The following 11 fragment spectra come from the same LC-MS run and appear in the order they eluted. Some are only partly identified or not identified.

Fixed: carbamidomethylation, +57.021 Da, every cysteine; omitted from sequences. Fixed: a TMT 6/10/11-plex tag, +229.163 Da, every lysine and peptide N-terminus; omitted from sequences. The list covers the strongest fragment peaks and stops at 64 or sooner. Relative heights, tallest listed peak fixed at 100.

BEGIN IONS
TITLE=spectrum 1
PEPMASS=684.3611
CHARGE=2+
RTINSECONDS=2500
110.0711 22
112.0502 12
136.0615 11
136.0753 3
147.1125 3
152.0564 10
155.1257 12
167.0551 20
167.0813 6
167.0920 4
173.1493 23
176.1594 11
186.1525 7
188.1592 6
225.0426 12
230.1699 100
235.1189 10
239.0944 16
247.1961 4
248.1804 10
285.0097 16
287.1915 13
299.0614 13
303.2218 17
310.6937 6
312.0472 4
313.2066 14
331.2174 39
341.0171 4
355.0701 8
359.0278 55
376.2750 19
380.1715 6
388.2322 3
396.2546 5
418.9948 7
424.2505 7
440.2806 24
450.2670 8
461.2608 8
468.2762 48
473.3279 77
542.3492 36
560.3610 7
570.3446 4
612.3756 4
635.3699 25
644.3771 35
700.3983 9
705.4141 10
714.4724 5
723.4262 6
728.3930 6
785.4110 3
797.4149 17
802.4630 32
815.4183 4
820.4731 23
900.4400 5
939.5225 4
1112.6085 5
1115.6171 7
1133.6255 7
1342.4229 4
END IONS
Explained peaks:
110.0711	H immonium
136.0753	Y immonium
230.1699	whole tag
235.1189	internal-HP
303.2218	a(1)
331.2174	b(1)
376.2750	y(1)
440.2806	a(2)
450.2670	b(2)-H2O
468.2762	b(2)
473.3279	y(2)
542.3492	y(3)-H3PO4
635.3699	p-H3PO4²⁺
700.3983	a(4)
705.4141	y(4)-H3PO4
728.3930	b(4)
797.4149	b(5)-H3PO4
802.4630	y(5)-H3PO4
900.4400	y(5)
939.5225	y(6)-H3PO4
Suggested sequence: THPYS(+79.97)PK
ID confidence: 99%
Formula: C54[13C]8H97N12[15N]2O18P
Bond coverage: 5 of 6
Neutral mass: 1366.708 Da

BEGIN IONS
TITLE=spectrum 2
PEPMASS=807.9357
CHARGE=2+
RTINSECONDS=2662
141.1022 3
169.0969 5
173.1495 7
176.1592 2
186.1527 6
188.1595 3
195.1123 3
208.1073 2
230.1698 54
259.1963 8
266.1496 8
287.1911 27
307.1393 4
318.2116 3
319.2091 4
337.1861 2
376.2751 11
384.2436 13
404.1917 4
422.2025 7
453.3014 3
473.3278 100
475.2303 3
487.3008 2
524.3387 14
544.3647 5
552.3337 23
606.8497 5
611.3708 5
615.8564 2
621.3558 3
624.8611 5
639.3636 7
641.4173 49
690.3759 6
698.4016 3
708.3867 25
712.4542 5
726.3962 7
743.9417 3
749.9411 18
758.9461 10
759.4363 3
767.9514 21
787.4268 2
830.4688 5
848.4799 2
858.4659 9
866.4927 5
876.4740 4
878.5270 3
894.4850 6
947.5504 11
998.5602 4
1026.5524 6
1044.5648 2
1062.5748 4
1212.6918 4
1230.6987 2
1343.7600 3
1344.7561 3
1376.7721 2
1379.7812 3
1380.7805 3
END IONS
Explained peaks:
141.1022	internal-PA-CO
169.0969	internal-PA
195.1123	internal-PP
230.1698	whole tag
259.1963	a(1)
266.1496	internal-PPA
287.1911	b(1)
337.1861	internal-PAPA
376.2751	y(1)
384.2436	b(2)
453.3014	a(3)
473.3278	y(2)
524.3387	a(4)
544.3647	y(3)
552.3337	b(4)
611.3708	a(5)
615.8564	y(11)-H3PO4²⁺
621.3558	b(5)-H2O
639.3636	b(5)
641.4173	y(4)
708.3867	b(6)-H3PO4
712.4542	y(5)
758.9461	p-H3PO4²⁺
876.4740	b(8)-H3PO4
878.5270	y(7)-H3PO4
1044.5648	b(10)-H3PO4
1230.6987	y(11)-H3PO4
Suggested sequence: GPPASS(+79.97)PAPAPK
ID confidence: 98%
Formula: C64[13C]8H118N15[15N]2O22P
Bond coverage: 9 of 11
Neutral mass: 1613.857 Da

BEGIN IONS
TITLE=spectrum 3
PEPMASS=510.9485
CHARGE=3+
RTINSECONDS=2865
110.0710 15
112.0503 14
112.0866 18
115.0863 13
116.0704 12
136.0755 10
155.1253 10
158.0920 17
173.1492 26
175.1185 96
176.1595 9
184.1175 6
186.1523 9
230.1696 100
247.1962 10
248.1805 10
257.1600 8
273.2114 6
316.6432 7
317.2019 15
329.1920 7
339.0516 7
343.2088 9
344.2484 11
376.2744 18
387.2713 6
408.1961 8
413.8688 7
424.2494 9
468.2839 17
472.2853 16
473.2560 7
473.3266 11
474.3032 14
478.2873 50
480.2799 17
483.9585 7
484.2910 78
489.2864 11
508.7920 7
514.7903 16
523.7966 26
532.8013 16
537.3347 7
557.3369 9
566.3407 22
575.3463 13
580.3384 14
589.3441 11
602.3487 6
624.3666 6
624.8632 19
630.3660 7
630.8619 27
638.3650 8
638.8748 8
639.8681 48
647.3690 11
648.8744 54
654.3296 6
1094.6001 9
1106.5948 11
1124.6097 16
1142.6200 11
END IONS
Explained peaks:
112.0866	R-NH3 immonium
158.0920	y(1)-NH3
175.1185	y(1)
230.1696	whole tag
257.1600	y(2)-NH3
317.2019	b(1)
387.2713	y(3)
472.2853	y(6)-NH3²⁺
473.2560	b(3)-H3PO4
474.3032	y(4)
478.2873	p-H3PO4³⁺
480.2799	b(5)-H3PO4²⁺
523.7966	b(6)-H3PO4²⁺
580.3384	b(7)-H3PO4²⁺
Suggested sequence: SS(+79.97)SKESLVR
ID confidence: 55%
Could also be: SSS(+79.97)KESLVR, 35%
The doubt is over which residue is modified.
Neutral mass: 1529.824 Da

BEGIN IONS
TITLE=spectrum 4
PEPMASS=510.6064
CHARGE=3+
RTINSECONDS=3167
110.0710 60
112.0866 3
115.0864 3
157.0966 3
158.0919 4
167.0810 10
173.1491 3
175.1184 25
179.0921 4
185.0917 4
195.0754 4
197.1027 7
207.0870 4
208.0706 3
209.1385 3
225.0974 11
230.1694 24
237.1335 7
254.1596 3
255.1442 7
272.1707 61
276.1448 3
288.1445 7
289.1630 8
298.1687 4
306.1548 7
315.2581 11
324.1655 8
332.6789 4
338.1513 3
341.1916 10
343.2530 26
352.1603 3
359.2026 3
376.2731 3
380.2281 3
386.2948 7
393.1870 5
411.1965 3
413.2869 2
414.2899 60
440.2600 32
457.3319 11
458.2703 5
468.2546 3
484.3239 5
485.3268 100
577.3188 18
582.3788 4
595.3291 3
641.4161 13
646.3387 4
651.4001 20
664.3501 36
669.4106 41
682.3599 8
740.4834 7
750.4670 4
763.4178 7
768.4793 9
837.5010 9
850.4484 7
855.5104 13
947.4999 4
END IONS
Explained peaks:
110.0710	H immonium
112.0866	R-NH3 immonium
157.0966	internal-PS-CO
158.0919	y(1)-NH3
167.0810	internal-PS-H2O
175.1184	y(1)
185.0917	internal-PS
197.1027	internal-SH-CO
207.0870	internal-SH-H2O
209.1385	internal-HV-CO
225.0974	internal-SH
230.1694	whole tag
237.1335	internal-HV
254.1596	y(2)-H2O
255.1442	y(2)-NH3
272.1707	y(2)
289.1630	y(5)-H3PO4²⁺
306.1548	internal-VSH-H2O
315.2581	a(1)
324.1655	internal-VSH
332.6789	y(6)-H3PO4²⁺
338.1513	y(5)²⁺
341.1916	y(3)-H3PO4
343.2530	b(1)
386.2948	a(2)
411.1965	internal-SVSH
414.2899	b(2)
440.2600	y(4)-H3PO4
457.3319	a(3)
485.3268	b(3)
577.3188	y(5)-H3PO4
582.3788	b(4)
641.4161	a(5)
651.4001	b(5)-H2O
664.3501	y(6)-H3PO4
669.4106	b(5)
740.4834	a(6)
750.4670	b(6)-H2O
763.4178	y(7)-H3PO4
768.4793	b(6)
837.5010	b(7)-H2O
850.4484	y(8)-H3PO4
855.5104	b(7)
947.4999	y(9)-H3PO4
Suggested sequence: LAAPSVSHVS(+79.97)PR
ID confidence: 99%
Formula: C61[13C]4H110N18[15N]O21P
Bond coverage: 9 of 11
Neutral mass: 1528.797 Da

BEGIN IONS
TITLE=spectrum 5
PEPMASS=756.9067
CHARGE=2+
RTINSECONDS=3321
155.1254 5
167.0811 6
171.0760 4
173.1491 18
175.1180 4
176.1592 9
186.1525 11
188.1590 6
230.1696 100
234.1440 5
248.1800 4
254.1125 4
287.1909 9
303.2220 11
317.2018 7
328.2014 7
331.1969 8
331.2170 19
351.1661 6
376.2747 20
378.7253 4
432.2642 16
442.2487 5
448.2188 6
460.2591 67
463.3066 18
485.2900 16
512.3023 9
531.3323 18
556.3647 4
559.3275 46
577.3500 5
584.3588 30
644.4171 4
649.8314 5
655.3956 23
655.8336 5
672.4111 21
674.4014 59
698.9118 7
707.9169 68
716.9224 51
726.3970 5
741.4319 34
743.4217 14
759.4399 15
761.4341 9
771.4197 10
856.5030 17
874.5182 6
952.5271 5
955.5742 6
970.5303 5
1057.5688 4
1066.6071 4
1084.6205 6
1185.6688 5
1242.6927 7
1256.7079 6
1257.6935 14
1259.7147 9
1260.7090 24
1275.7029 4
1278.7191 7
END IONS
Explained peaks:
230.1696	whole tag
303.2220	a(1)
331.2170	b(1)
376.2747	y(1)
432.2642	a(2)
442.2487	b(2)-H2O
460.2591	b(2)
463.3066	y(2)
531.3323	a(3)
559.3275	b(3)
577.3500	y(3)
644.4171	a(4)
672.4111	b(4)
674.4014	y(4)
707.9169	p-H3PO4²⁺
741.4319	b(5)-H3PO4
743.4217	y(5)-H3PO4
856.5030	y(6)-H3PO4
952.5271	b(7)-H3PO4
955.5742	y(7)-H3PO4
1084.6205	y(8)-H3PO4
Suggested sequence: TEVLS(+79.97)PNSK
ID confidence: 99%
Formula: C57[13C]8H112N13[15N]2O23P
Bond coverage: 8 of 8
Neutral mass: 1511.799 Da

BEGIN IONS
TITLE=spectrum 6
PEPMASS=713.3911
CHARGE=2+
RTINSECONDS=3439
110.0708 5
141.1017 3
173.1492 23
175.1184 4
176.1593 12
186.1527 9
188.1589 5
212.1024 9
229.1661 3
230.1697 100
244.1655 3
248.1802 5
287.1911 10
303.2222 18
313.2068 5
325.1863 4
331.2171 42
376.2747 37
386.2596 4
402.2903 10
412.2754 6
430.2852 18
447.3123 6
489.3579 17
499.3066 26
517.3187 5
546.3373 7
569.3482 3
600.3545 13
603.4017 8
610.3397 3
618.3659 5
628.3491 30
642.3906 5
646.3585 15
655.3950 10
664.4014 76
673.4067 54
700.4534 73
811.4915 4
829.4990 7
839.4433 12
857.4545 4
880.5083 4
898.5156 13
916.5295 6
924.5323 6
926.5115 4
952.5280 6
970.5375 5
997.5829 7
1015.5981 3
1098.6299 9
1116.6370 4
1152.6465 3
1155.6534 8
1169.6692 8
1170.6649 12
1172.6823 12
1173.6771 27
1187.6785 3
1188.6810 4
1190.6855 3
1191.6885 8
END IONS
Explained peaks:
212.1024	internal-PN
230.1697	whole tag
303.2222	a(1)
325.1863	internal-PNL
331.2171	b(1)
376.2747	y(1)
402.2903	a(2)
412.2754	b(2)-H2O
430.2852	b(2)
489.3579	y(2)
499.3066	b(3)-H3PO4
603.4017	y(3)
628.3491	b(4)-H3PO4
664.4014	p-H3PO4²⁺
700.4534	y(4)
811.4915	y(5)-H2O
829.4990	y(5)
839.4433	b(6)-H3PO4
898.5156	y(6)-H3PO4
952.5280	b(7)-H3PO4
997.5829	y(7)-H3PO4
Suggested sequence: TVS(+79.97)EPNLK
ID confidence: 99%
Formula: C54[13C]8H107N12[15N]2O21P
Bond coverage: 7 of 7
Neutral mass: 1424.768 Da

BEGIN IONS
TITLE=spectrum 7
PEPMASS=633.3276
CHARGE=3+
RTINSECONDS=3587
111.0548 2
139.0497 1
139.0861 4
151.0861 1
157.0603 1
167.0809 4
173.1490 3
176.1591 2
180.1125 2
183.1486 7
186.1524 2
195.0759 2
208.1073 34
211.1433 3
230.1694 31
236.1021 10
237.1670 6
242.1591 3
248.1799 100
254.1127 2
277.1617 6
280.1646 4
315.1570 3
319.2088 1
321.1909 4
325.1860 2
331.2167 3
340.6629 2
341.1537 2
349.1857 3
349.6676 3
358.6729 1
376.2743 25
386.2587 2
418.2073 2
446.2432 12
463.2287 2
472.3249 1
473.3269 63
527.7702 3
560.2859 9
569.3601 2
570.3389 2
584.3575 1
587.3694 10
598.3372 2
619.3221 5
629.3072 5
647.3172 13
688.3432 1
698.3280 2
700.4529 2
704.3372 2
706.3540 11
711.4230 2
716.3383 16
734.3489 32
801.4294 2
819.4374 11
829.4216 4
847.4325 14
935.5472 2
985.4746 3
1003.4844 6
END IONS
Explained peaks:
183.1486	internal-PL-CO
211.1433	internal-PL
230.1694	whole tag
237.1670	y(2)²⁺
325.1860	internal-PLN
331.2167	b(1)
376.2743	y(1)
446.2432	b(2)
473.3269	y(2)
560.2859	b(3)
569.3601	y(3)-H2O
570.3389	y(3)-NH3
587.3694	y(3)
619.3221	a(4)
629.3072	b(4)-H2O
647.3172	b(4)
700.4529	y(4)
706.3540	a(5)
716.3383	b(5)-H2O
734.3489	b(5)
819.4374	a(6)
829.4216	b(6)-H2O
847.4325	b(6)
1003.4844	b(8)-H3PO4
Suggested sequence: TDNSSLSS(+79.97)PLNPK
ID confidence: 85%
Could also be: TDNSSLS(+79.97)SPLNPK, 15%
The doubt is over which residue is modified.
Formula: C72[13C]8H135N18[15N]2O30P
Bond coverage: 10 of 12
Neutral mass: 1896.961 Da

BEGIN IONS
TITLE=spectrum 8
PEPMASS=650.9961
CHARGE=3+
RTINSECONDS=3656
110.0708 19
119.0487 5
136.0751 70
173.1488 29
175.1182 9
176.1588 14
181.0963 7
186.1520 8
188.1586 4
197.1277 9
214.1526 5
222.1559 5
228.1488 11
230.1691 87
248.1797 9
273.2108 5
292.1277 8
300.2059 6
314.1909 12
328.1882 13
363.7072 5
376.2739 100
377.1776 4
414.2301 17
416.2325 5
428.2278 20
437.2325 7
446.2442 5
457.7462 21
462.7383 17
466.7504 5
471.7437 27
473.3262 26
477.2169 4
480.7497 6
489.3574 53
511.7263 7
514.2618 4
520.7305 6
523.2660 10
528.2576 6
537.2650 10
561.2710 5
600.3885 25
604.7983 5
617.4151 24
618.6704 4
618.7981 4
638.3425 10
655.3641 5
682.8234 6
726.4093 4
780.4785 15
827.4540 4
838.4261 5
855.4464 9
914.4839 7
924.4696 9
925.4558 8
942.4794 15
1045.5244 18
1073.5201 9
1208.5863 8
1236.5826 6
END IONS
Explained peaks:
136.0751	Y immonium
228.1488	b(2)-H3PO4²⁺
230.1691	whole tag
292.1277	internal-YQ
328.1882	b(4)-H3PO4²⁺
363.7072	b(5)-H3PO4²⁺
376.2739	y(1)
377.1776	b(4)²⁺
428.2278	b(6)-H3PO4²⁺
471.7437	b(7)-H3PO4²⁺
477.2169	b(6)²⁺
489.3574	y(2)
511.7263	b(7)-H2O²⁺
520.7305	b(7)²⁺
537.2650	b(8)-H3PO4²⁺
600.3885	y(3)-NH3
617.4151	y(3)
618.7981	b(9)-H3PO4²⁺
655.3641	b(4)-H3PO4
682.8234	b(10)-H3PO4²⁺
726.4093	b(5)-H3PO4
780.4785	y(4)
855.4464	b(6)-H3PO4
942.4794	b(7)-H3PO4
1073.5201	b(8)-H3PO4
1236.5826	b(9)-H3PO4
Suggested sequence: S(+79.97)RAEAESMYQIK
ID confidence: 99%
Formula: C75[13C]8H138N19[15N]2O28PS
Bond coverage: 7 of 11
Neutral mass: 1949.966 Da

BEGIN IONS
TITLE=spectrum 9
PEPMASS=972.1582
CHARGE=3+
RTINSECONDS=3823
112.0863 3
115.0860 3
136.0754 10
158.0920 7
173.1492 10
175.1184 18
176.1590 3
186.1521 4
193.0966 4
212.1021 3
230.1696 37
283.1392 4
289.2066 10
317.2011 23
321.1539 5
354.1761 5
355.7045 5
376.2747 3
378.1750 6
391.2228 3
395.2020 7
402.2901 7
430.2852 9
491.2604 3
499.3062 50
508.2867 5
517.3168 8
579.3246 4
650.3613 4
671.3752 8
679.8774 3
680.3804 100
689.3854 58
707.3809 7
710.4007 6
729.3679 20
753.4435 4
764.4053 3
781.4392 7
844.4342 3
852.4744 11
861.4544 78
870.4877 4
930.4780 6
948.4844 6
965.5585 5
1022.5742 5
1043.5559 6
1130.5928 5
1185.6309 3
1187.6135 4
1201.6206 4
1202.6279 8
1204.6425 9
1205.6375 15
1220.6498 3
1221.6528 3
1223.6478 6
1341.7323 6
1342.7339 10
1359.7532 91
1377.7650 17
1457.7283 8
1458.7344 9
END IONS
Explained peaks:
136.0754	Y immonium
158.0920	y(1)-NH3
175.1184	y(1)
508.2867	b(2)
579.3246	b(3)
650.3613	b(4)
753.4435	b(10)²⁺
764.4053	b(5)
844.4342	b(6)-NH3
861.4544	b(6)
930.4780	b(7)-H2O
948.4844	b(7)
1220.6498	y(19)-H3PO4²⁺
Suggested sequence: FMAANPSKISY(+79.97)EPITTT(+79.97)LRR
ID confidence: 15%
Could also be: FMAANPSKISY(+79.97)EPITT(+79.97)TLRR, 15%; FMAANPSKISY(+79.97)EPIT(+79.97)TTLRR, 15%; FMAANPSKISYEPITT(+79.97)T(+79.97)LRR, 10%
The doubt is over which residue is modified.
Neutral mass: 2913.453 Da

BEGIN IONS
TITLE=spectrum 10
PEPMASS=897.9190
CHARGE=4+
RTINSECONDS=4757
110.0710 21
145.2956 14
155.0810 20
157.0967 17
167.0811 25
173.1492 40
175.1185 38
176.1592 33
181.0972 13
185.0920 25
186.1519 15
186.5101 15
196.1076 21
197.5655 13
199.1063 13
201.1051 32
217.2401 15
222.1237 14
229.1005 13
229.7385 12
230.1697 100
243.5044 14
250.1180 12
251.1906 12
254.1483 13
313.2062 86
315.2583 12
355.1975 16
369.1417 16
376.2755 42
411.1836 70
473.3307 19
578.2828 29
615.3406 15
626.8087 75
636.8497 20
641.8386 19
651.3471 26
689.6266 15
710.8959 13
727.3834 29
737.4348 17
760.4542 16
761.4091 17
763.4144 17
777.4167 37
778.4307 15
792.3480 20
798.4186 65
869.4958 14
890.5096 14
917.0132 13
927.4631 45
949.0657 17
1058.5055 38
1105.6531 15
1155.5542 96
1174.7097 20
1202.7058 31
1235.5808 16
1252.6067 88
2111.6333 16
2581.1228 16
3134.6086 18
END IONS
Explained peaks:
110.0710	H immonium
155.0810	internal-PG
157.0967	internal-GV
167.0811	internal-PS-H2O
175.1185	y(1)
181.0972	internal-PT-H2O
185.0920	internal-PS
199.1063	internal-PT
201.1051	internal-PM-CO
229.1005	internal-PM
230.1697	whole tag
254.1483	internal-PGV
355.1975	internal-PGVT
411.1836	b(1)
578.2828	y(10)²⁺
626.8087	y(11)²⁺
641.8386	b(9)-H2O²⁺
727.3834	y(6)
777.4167	b(12)²⁺
798.4186	y(7)
927.4631	y(8)
1058.5055	y(9)
1155.5542	y(10)
1202.7058	b(9)-H3PO4
1235.5808	y(11)-NH3
1252.6067	y(11)
Suggested sequence: T(+79.97)PPRDLPTIPGVTS(+79.97)PSSDEPPMEASQSHLR
ID confidence: 35%
Could also be: T(+79.97)PPRDLPTIPGVTSPS(+79.97)SDEPPMEASQSHLR, 30%; T(+79.97)PPRDLPTIPGVT(+79.97)SPSSDEPPMEASQSHLR, 10%; T(+79.97)PPRDLPTIPGVTSPSS(+79.97)DEPPMEASQSHLR, 10%
The doubt is over which residue is modified.
Neutral mass: 3587.647 Da

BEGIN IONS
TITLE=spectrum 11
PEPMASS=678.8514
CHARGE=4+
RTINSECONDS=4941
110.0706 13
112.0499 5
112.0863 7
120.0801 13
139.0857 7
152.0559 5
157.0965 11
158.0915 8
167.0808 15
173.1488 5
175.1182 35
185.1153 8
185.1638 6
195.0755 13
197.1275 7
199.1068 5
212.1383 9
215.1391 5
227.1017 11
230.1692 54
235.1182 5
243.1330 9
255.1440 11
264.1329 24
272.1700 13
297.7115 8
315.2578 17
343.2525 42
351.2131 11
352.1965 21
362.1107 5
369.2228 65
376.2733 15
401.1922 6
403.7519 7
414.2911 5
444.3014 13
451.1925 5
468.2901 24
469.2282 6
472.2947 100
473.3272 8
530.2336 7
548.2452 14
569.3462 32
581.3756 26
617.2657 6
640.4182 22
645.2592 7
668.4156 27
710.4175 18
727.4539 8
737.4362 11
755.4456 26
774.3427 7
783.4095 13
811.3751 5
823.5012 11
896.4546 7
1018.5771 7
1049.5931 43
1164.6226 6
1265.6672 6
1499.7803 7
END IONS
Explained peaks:
110.0706	H immonium
112.0863	R-NH3 immonium
158.0915	y(1)-NH3
175.1182	y(1)
185.1153	y(3)²⁺
197.1275	internal-PV
199.1068	internal-EP-CO
215.1391	internal-EL-CO
227.1017	internal-EP
230.1692	whole tag
235.1182	internal-PH
243.1330	internal-EL
255.1440	y(2)-NH3
272.1700	y(2)
315.2578	a(1)
343.2525	b(1)
351.2131	y(3)-H2O
352.1965	y(3)-NH3
362.1107	internal-PPS(+79.97)
369.2228	y(3)
444.3014	a(2)
451.1925	internal-PHTD
468.2901	y(4)
469.2282	internal-PELE
472.2947	b(2)
548.2452	internal-PPHTD
569.3462	b(3)
581.3756	y(5)
640.4182	a(4)
645.2592	internal-PVSPPS(+79.97)
668.4156	b(4)
710.4175	y(6)
727.4539	a(5)
737.4362	b(5)-H2O
755.4456	b(5)
783.4095	b(13)-H3PO4²⁺
823.5012	y(7)
896.4546	b(15)-H3PO4²⁺
1018.5771	b(8)-H3PO4
1049.5931	y(9)
1164.6226	y(10)
1265.6672	y(11)
1499.7803	y(13)
Suggested sequence: LEPVSPPS(+79.97)PPHTDPELELVPPR
ID confidence: 95%
Formula: C117[13C]4H192N28[15N]O39P
Bond coverage: 16 of 21
Neutral mass: 2711.376 Da

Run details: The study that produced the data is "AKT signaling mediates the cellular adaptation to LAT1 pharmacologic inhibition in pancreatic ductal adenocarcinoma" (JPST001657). The sample under study is from Homo sapiens. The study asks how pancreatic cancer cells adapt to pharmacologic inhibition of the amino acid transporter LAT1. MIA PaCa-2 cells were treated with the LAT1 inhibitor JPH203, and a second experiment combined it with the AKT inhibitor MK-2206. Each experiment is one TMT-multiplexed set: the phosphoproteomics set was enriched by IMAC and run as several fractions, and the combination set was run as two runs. Proteins were cut into peptides with trypsin. Measurements were performed with Q Exactive as the instrument.